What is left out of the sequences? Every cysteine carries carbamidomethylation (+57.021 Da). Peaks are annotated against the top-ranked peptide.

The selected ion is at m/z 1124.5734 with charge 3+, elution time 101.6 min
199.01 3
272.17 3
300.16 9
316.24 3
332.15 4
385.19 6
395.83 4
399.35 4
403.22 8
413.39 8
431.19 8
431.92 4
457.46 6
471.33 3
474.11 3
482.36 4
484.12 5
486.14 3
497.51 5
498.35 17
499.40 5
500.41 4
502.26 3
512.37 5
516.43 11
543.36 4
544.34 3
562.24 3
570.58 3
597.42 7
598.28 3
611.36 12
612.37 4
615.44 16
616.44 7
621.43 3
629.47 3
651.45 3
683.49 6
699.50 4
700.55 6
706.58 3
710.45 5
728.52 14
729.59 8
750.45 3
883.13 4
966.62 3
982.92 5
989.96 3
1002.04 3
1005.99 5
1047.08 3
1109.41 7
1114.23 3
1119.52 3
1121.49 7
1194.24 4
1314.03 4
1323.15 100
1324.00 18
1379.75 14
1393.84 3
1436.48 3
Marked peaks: y7+ at 651.45 | y8+ +V at 750.45 | y14+ at 1393.84 | y26++ at 1323.15 | b3+ +VSE at 316.24 | b4+ +D at 431.19 | b5+ +A at 502.26 | b6+ +L at 615.44 | b7+ +I at 728.52 | y12-H2O++ at 611.36 | b6-H2O+ at 597.42 | b7-H2O+ at 710.45 | a4+ at 403.22 | b6-H2O+ 13C at 598.28 | b6+ 13C at 616.44 | b7+ 13C at 729.59
Putative peptide: VSEDALIPVGAEITADHFIPGQFVDVTGTSTGK
Match probability: 90%
Modified residues: none
Monoisotopic mass: 3370.6933 Da
Precursor error: +1.5 ppm
Bonds covered: 8 of 32
Organism: Methylorubrum extorquens
Precursor neutral mass: 3370.698 Da
Residues whose order the peaks leave open: V1-E3, P8-I19, P20-D25, T27-K33

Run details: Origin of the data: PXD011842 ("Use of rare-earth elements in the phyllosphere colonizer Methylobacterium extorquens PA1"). Taxonomy: Methylorubrum extorquens PA1. Conditions of this sample: strain: PA1; material: bacterial cells. Proteins were proteolysed with trypsin. MS/MS on Orbitrap Fusion, fragmentation by HCD. Fragment tolerance: 0.5 m/z.